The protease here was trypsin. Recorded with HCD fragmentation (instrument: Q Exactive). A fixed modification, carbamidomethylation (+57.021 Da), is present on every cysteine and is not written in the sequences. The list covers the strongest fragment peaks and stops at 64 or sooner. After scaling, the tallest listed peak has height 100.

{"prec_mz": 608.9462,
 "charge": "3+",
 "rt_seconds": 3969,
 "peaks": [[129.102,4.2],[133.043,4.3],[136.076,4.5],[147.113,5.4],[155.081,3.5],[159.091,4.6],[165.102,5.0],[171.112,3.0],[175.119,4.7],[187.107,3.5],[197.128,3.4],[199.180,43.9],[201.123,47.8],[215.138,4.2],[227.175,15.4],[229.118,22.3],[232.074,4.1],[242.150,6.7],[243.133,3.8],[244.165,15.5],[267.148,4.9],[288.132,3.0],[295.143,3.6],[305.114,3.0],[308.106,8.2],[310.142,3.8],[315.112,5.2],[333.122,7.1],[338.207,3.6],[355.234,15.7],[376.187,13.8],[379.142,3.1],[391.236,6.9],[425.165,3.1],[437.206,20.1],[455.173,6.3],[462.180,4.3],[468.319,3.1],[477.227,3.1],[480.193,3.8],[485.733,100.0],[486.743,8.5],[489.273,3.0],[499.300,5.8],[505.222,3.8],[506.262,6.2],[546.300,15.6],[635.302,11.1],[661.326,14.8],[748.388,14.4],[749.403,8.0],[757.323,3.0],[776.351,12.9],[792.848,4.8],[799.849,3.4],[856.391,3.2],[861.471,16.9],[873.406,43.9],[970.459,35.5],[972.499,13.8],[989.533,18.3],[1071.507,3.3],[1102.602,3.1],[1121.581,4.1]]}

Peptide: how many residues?
16 residues in total.

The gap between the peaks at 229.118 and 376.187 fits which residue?
The gap equals 147.069 and corresponds to phenylalanine (F), which has a residue mass of 147.068.

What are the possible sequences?
DLFFCATPPDDGNLSR (0.99)

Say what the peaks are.
133.043: imm C(cam)
175.119: y1
201.123: a2
229.118: b2
232.074: internal CA
267.148: internal FF-CO
295.143: internal FF
308.106: internal FC
310.142: internal PPD
315.112: internal CAT-H2O
333.122: internal CAT
376.187: b3
379.142: internal FCA
425.165: internal PPDD
437.206: y8²⁺
455.173: internal FFC
480.193: internal FCAT
485.733: y9²⁺
489.273: y4
546.300: y5
661.326: y6
776.351: y7
873.406: y8
970.459: y9
1071.507: y10
Likely also present: LIQLLEDFPK/2 at m/z 608.35, with y1 147.113, b2 227.175, y2 244.165, b3 355.234, y3 391.236, b4 468.319, y4 506.262, y5 635.302, y6 748.388, y7 861.471, y8 989.533